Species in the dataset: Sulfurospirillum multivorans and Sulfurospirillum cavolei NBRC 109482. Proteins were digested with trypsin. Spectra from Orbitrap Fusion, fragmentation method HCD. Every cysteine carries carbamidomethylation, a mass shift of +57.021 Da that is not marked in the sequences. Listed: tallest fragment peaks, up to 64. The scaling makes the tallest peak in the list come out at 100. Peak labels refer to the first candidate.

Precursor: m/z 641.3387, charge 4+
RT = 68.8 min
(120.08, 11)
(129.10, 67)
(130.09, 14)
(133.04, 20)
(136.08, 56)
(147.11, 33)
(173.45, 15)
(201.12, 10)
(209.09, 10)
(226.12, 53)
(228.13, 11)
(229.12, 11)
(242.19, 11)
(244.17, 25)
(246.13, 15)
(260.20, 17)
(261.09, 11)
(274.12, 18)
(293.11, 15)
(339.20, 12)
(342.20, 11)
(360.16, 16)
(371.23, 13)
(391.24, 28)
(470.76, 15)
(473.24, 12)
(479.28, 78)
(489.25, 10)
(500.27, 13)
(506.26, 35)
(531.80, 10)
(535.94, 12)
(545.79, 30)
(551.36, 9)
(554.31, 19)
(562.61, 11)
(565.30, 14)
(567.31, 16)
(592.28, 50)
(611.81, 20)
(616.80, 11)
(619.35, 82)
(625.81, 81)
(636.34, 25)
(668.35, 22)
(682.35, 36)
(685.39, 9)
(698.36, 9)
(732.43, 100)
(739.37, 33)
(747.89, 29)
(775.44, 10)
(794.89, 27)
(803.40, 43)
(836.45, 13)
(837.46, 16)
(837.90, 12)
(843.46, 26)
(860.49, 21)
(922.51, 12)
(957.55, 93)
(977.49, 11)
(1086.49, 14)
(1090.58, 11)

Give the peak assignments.
732.43 is y6, 957.55 is y8, 619.35 is y5, 625.81 is b10++, 479.28 is y8++, 129.10 is y1-H2O, 136.08 is imm. Y, 226.12 is QP internal, 803.40 is b13++, 682.35 is b11++, 506.26 is y4, 739.37 is b12++, 147.11 is y1, 545.79 is b9++, 391.24 is y3, 794.89 is b13-NH3++, 843.46 is y7-NH3, 860.49 is y7, 133.04 is imm. C(cam), 274.12 is LC internal, 260.20 is y2, 567.31 is PQILD internal, 360.16 is LDM internal, 246.13 is LC-CO internal, 470.76 is y8-NH3++, 293.11 is YE internal, 130.09 is y1-NH3, 500.27 is b4, 371.23 is b3, 535.94 is b13+++, 473.24 is ILDM internal, 339.20 is PQI internal, 342.20 is ILD internal, 228.13 is IN internal, 977.49 is b8, 616.80 is b10-H2O++, 229.12 is LD internal, 1090.58 is b9, 242.19 is b2, 489.25 is b8++, 201.12 is LD-CO internal, 685.39 is b6, 698.36 is PQILDM internal

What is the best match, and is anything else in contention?
KLEEGKYELCINQPQILDMLK (prob. 0.99)